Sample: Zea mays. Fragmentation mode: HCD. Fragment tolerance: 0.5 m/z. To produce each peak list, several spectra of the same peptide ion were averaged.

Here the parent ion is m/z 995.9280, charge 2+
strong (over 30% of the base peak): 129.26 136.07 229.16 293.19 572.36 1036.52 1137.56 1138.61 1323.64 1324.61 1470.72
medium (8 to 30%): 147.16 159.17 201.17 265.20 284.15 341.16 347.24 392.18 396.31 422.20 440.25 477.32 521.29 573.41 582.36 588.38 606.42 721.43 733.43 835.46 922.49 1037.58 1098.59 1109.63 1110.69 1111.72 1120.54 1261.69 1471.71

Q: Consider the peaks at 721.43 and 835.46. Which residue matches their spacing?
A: The residue matching the gap of 114.03 is asparagine (N), residue mass 114.04.

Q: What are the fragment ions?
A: {"y10": 1137.56, "y11": 1323.64, "y9": 1036.52, "b2": 229.16, "y12": 1470.72, "Imm-Y": 136.07, "y11 isotope": 1324.61, "y1-H2O": 129.26, "y10 isotope": 1138.61, "y4": 477.32, "y8": 922.49, "a2": 201.17, "y7": 835.46, "b4": 521.29, "y5": 606.42, "b3": 392.18, "y12 isotope": 1471.71, "y1": 147.16, "Imm-W": 159.17, "y9 isotope": 1037.58, "y10-NH3": 1120.54, "y6": 721.43, "y5-H2O": 588.38}

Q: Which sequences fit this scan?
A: VEYEFWTNSNDEC[Carbamidomethyl]GLK
How sure: 0.99
Other possibilities: none

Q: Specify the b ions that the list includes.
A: b2, b3 and b4.

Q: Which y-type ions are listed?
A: y1, y4, y5, y6, y7, y8, y9, y10, y11 and y12.